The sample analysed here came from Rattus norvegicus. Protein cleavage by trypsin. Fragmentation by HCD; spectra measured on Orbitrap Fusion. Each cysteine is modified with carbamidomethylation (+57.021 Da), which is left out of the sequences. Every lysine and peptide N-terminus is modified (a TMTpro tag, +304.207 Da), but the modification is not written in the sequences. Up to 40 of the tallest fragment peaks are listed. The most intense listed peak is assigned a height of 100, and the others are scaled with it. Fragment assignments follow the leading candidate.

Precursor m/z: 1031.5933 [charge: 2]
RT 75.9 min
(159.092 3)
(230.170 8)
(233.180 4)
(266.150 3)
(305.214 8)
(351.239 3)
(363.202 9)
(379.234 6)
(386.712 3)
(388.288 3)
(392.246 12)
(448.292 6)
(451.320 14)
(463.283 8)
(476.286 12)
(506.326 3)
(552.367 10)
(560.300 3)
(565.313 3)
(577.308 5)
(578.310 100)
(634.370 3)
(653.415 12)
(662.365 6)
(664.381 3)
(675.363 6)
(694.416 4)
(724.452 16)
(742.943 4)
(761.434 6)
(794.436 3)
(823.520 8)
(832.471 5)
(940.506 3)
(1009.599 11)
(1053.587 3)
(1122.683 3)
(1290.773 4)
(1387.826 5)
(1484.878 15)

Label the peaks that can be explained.
451.320 -> y1; 552.367 -> y2; 653.415 -> y3; 724.452 -> y4; 823.520 -> y5; 1009.599 -> y6; 1122.683 -> y7; 1290.773 -> y9; 1387.826 -> y10; 694.416 -> y10 2+; 1484.878 -> y11; 742.943 -> y11 2+; 392.246 -> b1; 463.283 -> b2; 578.310 -> b3; 675.363 -> b4; 940.506 -> b7; 1053.587 -> b8; 560.300 -> b3-H2O; 266.150 -> internal-PPA; 363.202 -> internal-PPPA; 379.234 -> internal-PPAI; 476.286 -> internal-PPPAI; 565.313 -> internal-PPAIW; 662.365 -> internal-PPPAIW; 664.381 -> internal-PPAIWV; 159.092 -> W immonium; 305.214 -> cleaved tag

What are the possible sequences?
1) SADPPPAIWVATTK, probability 0.99

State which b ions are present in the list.
b1, b2, b3, b4, b7 and b8.

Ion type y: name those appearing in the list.
y1, y2, y3, y4, y5, y6, y7, y9, y10 and y11.

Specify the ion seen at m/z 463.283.
That's b2 at m/z 463.283, in other words the first 2 residues (SA), charge 1+.

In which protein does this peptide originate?
WD repeat-containing protein 48 (Wdr48, A6I3Y0), residues 305 to 318.